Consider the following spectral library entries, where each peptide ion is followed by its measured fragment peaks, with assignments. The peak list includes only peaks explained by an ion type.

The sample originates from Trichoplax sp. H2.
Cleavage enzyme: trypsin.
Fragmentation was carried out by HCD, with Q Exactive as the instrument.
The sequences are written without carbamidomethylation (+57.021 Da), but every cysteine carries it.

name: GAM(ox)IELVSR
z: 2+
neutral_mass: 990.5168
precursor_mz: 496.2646
peaks:
  72.081: 32  # imm. V
  84.045: 24  # imm. E-H2O
  86.097: 100  # imm. L/I
  101.071: 16  # a2
  102.055: 24  # imm. E
  104.053: 2  # imm. M
  112.087: 3  # imm. R-NH3
  129.066: 4  # b2
  158.093: 4  # y1-NH3
  175.119: 52  # y1
  212.102: 3  # b3-CH4SO
  245.128: 3  # y2-NH3
  262.149: 10  # y2
  276.100: 14  # b3
  361.220: 8  # y3
  464.267: 7  # precursor-CH4SO++
  474.303: 18  # y4
  603.347: 25  # y5
  716.430: 20  # y6
Posterior probability: 99%

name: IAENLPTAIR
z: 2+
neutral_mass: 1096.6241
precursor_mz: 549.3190
peaks:
  84.045: 7  # imm. E-H2O
  86.097: 100  # imm. L/I
  87.056: 6  # imm. N
  102.055: 6  # imm. E
  157.133: 28  # a2
  158.092: 1  # y1-NH3
  173.091: 2  # int TA
  175.119: 12  # y1
  185.128: 29  # b2
  200.139: 21  # int NL-CO
  201.086: 4  # int AE
  226.081: 4  # int EN-H2O
  228.134: 8  # int NL
  244.092: 8  # int EN
  279.174: 6  # y5++
  288.202: 3  # y2
  314.170: 4  # b3
  315.130: 8  # int AEN
  339.165: 1  # int ENL-H2O
  357.177: 1  # int ENL
  359.240: 1  # y3
  400.217: 4  # a4
  411.186: 3  # b4-NH3
  428.214: 8  # b4
  460.289: 2  # y4
  513.301: 3  # a5
  539.326: 1  # y5-H2O
  540.315: 1  # precursor-H2O++
  541.297: 3  # b5
  557.340: 72  # y5
  670.424: 10  # y6
  784.465: 14  # y7
  913.509: 12  # y8
  984.545: 8  # y9
Posterior probability: 99%

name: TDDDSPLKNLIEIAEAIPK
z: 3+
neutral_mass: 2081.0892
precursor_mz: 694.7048
peaks:
  147.112: 14  # y1
  157.133: 4  # int IA-CO
  173.091: 2  # int AE-CO
  183.149: 3  # int PL-CO
  185.128: 6  # int IA
  189.086: 14  # a2
  199.069: 2  # b2-H2O
  199.180: 12  # int LI-CO
  201.086: 15  # int AE
  211.143: 6  # int PL
  215.138: 14  # int IE-CO
  217.081: 26  # b2
  226.155: 13  # y2-H2O
  227.176: 3  # int LI
  242.186: 3  # int LK
  243.132: 5  # int IE
  244.164: 100  # y2
  272.123: 23  # int AEA
  296.157: 3  # int EIA-H2O
  314.171: 5  # int EIA
  332.108: 5  # b3
  339.238: 14  # y3-H2O
  341.215: 3  # int NLI
  356.219: 4  # int LIE
  357.248: 10  # y3
  385.206: 18  # int IAEA
  427.254: 3  # int IEIA
  428.285: 11  # y4
  443.214: 3  # int EIAE
  447.135: 2  # b4
  493.724: 4  # b9++
  534.165: 3  # b5
  541.755: 3  # b10-NH3++
  550.267: 4  # b10++
  557.327: 13  # y5
  566.363: 10  # int PLKNL
  628.366: 29  # y6
  741.445: 19  # y7
  774.957: 3  # y14++
  870.489: 44  # y8
  872.391: 4  # b8
  933.503: 4  # y17++
  968.437: 5  # b9-H2O
  969.415: 3  # b9-NH3
  983.567: 5  # y9
  986.438: 22  # b9
  1099.517: 27  # b10
  1212.605: 4  # b11
Posterior probability: 99%

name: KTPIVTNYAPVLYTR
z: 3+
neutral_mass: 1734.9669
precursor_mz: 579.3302
peaks:
  136.076: 81  # imm. Y
  141.102: 3  # int AP-CO
  158.092: 3  # y1-NH3
  169.097: 4  # int AP
  169.133: 18  # int PV-CO
  173.130: 2  # int VT-CO
  175.119: 22  # y1
  183.112: 7  # int VT-H2O
  183.149: 9  # int PI-CO
  197.128: 20  # int PV
  198.088: 4  # int TN-H2O
  201.123: 9  # int VT
  211.144: 10  # int PI
  216.097: 4  # int TN
  310.212: 14  # int PIV
  315.167: 3  # int VTN
  374.720: 22  # y6++
  411.262: 2  # int TPIV
  439.225: 15  # y3
  440.286: 4  # b4
  459.262: 3  # b8++
  521.344: 3  # b5-H2O
  525.302: 2  # int PIVTN
  539.355: 3  # b5
  540.278: 4  # y9-NH3++
  552.314: 27  # y4
  622.395: 3  # b6-H2O
  640.406: 3  # b6
  651.383: 12  # y5
  688.370: 3  # int PIVTNY
  731.405: 3  # y6-NH3
  737.423: 3  # b7-NH3
  748.434: 100  # y6
  754.448: 22  # b7
  802.448: 9  # y7-NH3
  819.473: 9  # y7
  917.508: 12  # b8
  988.536: 3  # b9
Posterior probability: 99%